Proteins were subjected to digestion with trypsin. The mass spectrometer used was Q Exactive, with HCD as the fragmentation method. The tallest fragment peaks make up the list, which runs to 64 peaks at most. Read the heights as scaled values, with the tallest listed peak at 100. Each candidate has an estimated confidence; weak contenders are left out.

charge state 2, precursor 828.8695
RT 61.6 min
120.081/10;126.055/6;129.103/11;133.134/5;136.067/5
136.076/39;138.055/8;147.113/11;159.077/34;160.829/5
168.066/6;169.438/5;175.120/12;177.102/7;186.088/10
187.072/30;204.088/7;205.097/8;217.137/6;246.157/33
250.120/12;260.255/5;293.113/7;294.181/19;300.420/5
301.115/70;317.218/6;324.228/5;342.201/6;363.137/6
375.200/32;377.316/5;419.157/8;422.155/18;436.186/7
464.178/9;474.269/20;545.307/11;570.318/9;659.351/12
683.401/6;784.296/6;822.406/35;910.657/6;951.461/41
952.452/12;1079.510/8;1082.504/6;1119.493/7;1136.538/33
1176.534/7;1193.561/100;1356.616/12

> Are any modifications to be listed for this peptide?
No, none to report.

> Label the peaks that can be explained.
136.08 imm. Y
159.08 a2
175.12 y1
186.09 internal AN
187.07 b2
246.16 y2
293.11 internal EY
301.12 b3
375.20 y3
436.19 a4
464.18 b4
474.27 y4
545.31 y5
659.35 y6
822.41 y7
951.46 y8
1079.51 y9
1136.54 y10
1176.53 y11-NH3
1193.56 y11
1356.62 y12

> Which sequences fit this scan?
1) DANYGGQEYNAVEAR - 99%

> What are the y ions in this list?
y1, y2, y3, y4, y5, y6, y7, y8, y9, y10, y11 and y12.

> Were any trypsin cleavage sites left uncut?
Zero missed sites.

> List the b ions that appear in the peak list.
b2, b3 and b4.

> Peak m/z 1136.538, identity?
The peak at m/z 1136.538 is the ion y10, which here means the last 10 residues (GQEYNAVEAR), charge 1+.